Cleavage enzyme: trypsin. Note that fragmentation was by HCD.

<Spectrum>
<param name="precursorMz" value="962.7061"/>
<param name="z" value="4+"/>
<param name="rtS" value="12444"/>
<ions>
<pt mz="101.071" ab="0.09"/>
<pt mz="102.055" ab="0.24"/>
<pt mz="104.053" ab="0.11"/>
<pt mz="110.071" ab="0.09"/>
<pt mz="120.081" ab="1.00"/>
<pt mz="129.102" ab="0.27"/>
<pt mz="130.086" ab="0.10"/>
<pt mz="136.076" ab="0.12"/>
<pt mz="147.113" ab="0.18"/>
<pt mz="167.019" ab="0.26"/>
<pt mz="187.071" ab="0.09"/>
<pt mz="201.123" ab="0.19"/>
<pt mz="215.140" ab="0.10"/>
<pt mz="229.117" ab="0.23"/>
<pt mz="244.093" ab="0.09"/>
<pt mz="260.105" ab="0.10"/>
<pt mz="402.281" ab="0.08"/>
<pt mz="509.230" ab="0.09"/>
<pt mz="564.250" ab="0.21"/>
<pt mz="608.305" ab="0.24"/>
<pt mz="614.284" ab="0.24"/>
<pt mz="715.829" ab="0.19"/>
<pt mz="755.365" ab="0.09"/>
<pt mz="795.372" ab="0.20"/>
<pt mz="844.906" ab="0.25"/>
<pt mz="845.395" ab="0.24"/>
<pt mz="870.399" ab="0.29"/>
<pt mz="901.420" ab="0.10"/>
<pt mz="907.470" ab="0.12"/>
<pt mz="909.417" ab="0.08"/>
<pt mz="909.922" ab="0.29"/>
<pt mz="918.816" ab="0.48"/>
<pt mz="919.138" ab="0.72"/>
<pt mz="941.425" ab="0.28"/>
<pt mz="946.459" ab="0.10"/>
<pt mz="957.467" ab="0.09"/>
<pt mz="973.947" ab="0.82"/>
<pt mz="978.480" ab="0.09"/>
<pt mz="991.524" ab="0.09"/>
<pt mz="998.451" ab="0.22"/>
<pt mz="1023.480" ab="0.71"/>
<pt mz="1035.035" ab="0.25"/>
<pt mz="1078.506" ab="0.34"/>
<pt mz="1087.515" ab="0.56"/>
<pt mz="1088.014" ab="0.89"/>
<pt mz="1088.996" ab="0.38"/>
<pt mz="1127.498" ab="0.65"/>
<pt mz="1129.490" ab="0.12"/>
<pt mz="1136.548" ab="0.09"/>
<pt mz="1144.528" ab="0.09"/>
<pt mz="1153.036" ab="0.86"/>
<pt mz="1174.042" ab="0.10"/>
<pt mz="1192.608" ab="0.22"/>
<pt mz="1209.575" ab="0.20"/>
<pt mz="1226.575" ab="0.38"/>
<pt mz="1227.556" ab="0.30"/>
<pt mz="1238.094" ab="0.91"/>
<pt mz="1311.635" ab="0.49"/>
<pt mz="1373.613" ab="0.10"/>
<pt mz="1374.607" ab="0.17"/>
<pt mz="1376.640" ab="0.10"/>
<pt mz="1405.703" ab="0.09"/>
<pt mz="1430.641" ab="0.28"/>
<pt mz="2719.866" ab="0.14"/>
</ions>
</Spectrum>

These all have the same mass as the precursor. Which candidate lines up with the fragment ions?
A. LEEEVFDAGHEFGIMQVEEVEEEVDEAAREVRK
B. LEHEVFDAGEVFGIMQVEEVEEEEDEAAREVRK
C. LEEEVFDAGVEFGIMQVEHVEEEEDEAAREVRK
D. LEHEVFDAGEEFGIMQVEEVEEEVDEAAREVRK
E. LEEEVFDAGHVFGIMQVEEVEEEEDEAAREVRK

The answer is LEHEVFDAGEVFGIMQVEEVEEEEDEAAREVRK, option B. Ion types: b and y; matched: 4 for A, 24 for B, 4 for C, 10 for D and 18 for E.

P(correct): 99%
Fragment ions: 147.11: y1+, 402.28: y3+, 795.37: y13++, 844.91: y14++, 909.42: y15++, 973.95: y16++, 1023.48: y17++, 1087.52: y18++, 1153.04: y19++, 1209.58: y20++, 1238.09: y21++, 1311.64: y22++, 509.23: b4+, 608.31: b5+, 755.37: b6+, 870.40: b7+, 941.43: b8+, 998.45: b9+, 1127.50: b10+, 564.25: b10++, 1226.58: b11+, 1373.61: b12+, 1430.64: b13+, 715.83: b13++, 129.10: y1-H2O+, 130.09: y1-NH3+, 1078.51: y18-H2O++, 1144.53: y19-NH3++, 215.14: a2+, 187.07: internal-DA, 201.12: internal-EV-CO, 229.12: internal-EV, 244.09: internal-DAG, 260.11: internal-MQ, 101.07: imm Q, 102.06: imm E, 104.05: imm M, 110.07: imm H, 120.08: imm F, 1088.01: y18++ isotope, 1374.61: b12+ isotope